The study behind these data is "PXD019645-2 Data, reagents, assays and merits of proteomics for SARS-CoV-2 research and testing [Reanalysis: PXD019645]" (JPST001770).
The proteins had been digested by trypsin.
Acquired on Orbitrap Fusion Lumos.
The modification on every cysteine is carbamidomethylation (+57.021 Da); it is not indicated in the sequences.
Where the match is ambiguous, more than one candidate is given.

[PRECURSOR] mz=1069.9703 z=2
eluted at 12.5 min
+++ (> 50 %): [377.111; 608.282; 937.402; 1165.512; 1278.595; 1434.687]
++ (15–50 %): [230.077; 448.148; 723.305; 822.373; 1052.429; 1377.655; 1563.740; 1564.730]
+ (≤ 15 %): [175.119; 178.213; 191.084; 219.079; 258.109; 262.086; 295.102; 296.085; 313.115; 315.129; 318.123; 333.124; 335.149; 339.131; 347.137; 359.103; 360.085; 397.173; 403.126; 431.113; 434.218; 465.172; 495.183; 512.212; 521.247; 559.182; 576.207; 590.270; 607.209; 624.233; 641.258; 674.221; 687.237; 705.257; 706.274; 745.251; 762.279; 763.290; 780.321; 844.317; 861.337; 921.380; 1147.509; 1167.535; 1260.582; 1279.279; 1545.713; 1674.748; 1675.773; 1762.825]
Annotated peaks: 175.119 = y1, 191.084 = int(M(+15.99)A-CO), 219.079 = int(M(+15.99)A), 230.077 = b2, 258.109 = int(QE), 262.086 = int(NM(+15.99)), 313.115 = b3-CH4SO, 315.129 = int(QEG), 318.123 = y2-NH3, 333.124 = int(NM(+15.99)A), 335.149 = y2, 347.137 = int(M(+15.99)AQ), 359.103 = b3-H2O, 360.085 = b3-NH3, 377.111 = b3, 434.218 = y3, 448.148 = b4, 512.212 = b5-CH4SO, 521.247 = y4, 559.182 = b5-NH3, 576.207 = b5, 590.270 = y5-H2O, 608.282 = y5, 687.237 = b6-H2O, 705.257 = b6, 706.274 = y6-NH3, 723.305 = y6, 745.251 = b7-NH3, 762.279 = b7, 822.373 = y7, 844.317 = b8-NH3, 861.337 = b8, 937.402 = y8, 1052.429 = y9, 1147.509 = y10-H2O, 1165.512 = y10, 1260.582 = y11-H2O, 1278.595 = y11, 1377.655 = y12, 1434.687 = y13, 1545.713 = y14-H2O, 1563.740 = y14, 1674.748 = y15-NH3, 1762.825 = y16
Best match: DNM(+15.99)AQEGVILDDVDSSVCR - 99%
Modified residues: oxidation on M3
Monoisotopic mass: 2137.9256 Da
Precursor error: +0.2 ppm
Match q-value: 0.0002
Precursor neutral mass: 2137.926 Da
Stretches of unproven order: D1-N2